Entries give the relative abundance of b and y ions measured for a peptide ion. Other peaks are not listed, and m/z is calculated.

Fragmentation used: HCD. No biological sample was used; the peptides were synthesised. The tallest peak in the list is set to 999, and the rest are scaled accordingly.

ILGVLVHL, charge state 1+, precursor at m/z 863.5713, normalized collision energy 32
[227.18,70] = b2
[269.16,999] = y2
[284.20,160] = b3
[368.23,240] = y3
[383.27,500] = b4
[481.31,150] = y4
[496.35,220] = b5
[580.38,30] = y5
[595.42,100] = b6
[637.40,100] = y6
[732.48,230] = b7
[750.49,80] = y7

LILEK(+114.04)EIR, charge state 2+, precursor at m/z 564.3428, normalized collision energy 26
[175.12,50] = y1
[227.18,350] = b2
[288.20,70] = y2
[340.26,50] = b3
[394.72,10] = y5^2
[417.25,60] = y3
[451.26,450] = y6^2
[469.30,20] = b4
[507.80,120] = y7^2
[659.38,150] = y4
[711.44,20] = b5
[788.43,260] = y5
[840.48,30] = b6
[901.51,999] = y6
[953.57,30] = b7
[1014.59,50] = y7

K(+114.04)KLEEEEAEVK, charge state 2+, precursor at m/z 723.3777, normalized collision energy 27
[147.11,310] = y1
[246.18,480] = y2
[371.24,589] = b2
[375.22,80] = y3
[446.26,170] = y4
[484.32,240] = b3
[500.75,40] = b7^2
[536.27,150] = b8^2
[575.30,90] = y5
[600.79,360] = b9^2
[602.31,80] = y10^2
[613.37,100] = b4
[650.32,140] = b10^2
[704.35,140] = y6
[742.41,100] = b5
[833.39,180] = y7
[871.45,90] = b6
[962.43,410] = y8
[1000.49,180] = b7
[1071.53,190] = b8
[1075.52,999] = y9
[1200.57,669] = b9
[1203.61,120] = y10
[1299.64,370] = b10

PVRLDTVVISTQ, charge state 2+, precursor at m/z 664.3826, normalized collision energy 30
[147.08,999] = y1
[197.13,70] = b2
[248.12,440] = y2
[335.16,210] = y3
[391.23,100] = b7^2
[440.77,280] = b8^2
[448.24,150] = y4
[581.34,60] = b5
[682.39,70] = b6
[781.46,380] = b7
[880.53,899] = b8
[993.61,659] = b9
[1080.64,260] = b10
[1181.69,110] = b11

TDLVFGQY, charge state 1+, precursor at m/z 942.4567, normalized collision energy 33
[182.08,20] = y1
[217.08,210] = b2
[310.14,100] = y2
[330.17,999] = b3
[367.16,60] = y3
[429.23,260] = b4
[514.23,100] = y4
[576.30,40] = b5
[613.30,20] = y5
[633.32,20] = b6

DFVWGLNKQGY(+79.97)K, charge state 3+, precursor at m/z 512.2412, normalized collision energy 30
[147.11,99] = y1
[263.10,461] = b2
[362.17,55] = b3
[390.14,22] = y2
[409.18,33] = y6^2
[447.16,110] = y3
[465.73,55] = y7^2
[494.24,450] = y8^2
[575.22,33] = y4
[587.28,999] = y9^2
[636.81,647] = y10^2
[703.32,55] = y5
[817.36,99] = y6
[930.44,33] = y7
[987.47,230] = y8

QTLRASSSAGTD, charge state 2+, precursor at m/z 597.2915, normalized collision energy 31
[134.04,281] = y1
[230.11,281] = b2
[235.09,999] = y2
[292.11,291] = y3
[363.15,94] = y4
[416.22,62] = b8^2
[451.74,62] = b9^2
[480.25,177] = b10^2
[499.30,125] = b4
[530.77,166] = b11^2
[537.22,52] = y6
[657.37,135] = b6
[695.28,52] = y8
[744.40,239] = b7
[831.43,395] = b8
[851.39,198] = y9
[902.47,749] = b9
[959.49,958] = b10
[964.47,333] = y10
[1060.54,62] = b11
[1065.52,166] = y11

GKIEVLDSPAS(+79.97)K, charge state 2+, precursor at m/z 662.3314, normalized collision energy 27
[147.11,80] = y1
[186.12,999] = b2
[299.21,470] = b3
[314.11,60] = y2
[428.25,310] = b4
[482.20,160] = y4
[527.32,420] = b5
[569.23,300] = y5
[569.77,30] = y10^2
[640.40,250] = b6
[684.26,180] = y6
[755.43,420] = b7
[797.34,350] = y7
[842.46,170] = b8
[896.41,240] = y8
[1010.55,70] = b10
[1025.46,240] = y9
[1138.54,310] = y10

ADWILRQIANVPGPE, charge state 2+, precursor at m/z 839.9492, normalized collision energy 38
[148.06,10] = y1
[245.11,999] = y2
[302.13,380] = y3
[373.15,80] = b3
[399.19,739] = y4
[486.23,50] = b4
[498.26,30] = y5
[599.32,20] = b5
[755.42,50] = b6
[883.48,50] = b7
[996.56,50] = b8
[1080.58,10] = y10
[1181.64,250] = b10
[1193.66,10] = y11
[1280.71,90] = b11
[1434.79,20] = b13

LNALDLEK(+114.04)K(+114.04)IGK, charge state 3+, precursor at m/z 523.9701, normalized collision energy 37
[147.11,320] = y1
[204.13,999] = y2
[228.13,549] = b2
[299.17,330] = b3
[317.22,370] = y3
[401.25,50] = y5^2
[465.77,40] = y6^2
[522.31,110] = y7^2
[559.36,440] = y4
[579.83,140] = y8^2
[636.37,90] = y9^2
[671.89,110] = y10^2
[801.49,420] = y5
[930.54,390] = y6
[1043.62,230] = y7
[1158.65,370] = y8
[1271.73,70] = y9

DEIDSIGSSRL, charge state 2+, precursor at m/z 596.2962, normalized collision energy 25
[132.10,20] = y1
[245.08,789] = b2
[288.20,10] = y2
[358.16,190] = b3
[375.24,70] = y3
[462.27,140] = y4
[473.19,120] = b4
[474.26,110] = y9^2
[519.29,999] = y5
[530.75,30] = b10^2
[560.22,160] = b5
[632.37,270] = y6
[673.30,40] = b6
[719.40,400] = y7
[730.33,30] = b7
[834.43,869] = y8
[947.52,310] = y9
[1060.49,10] = b10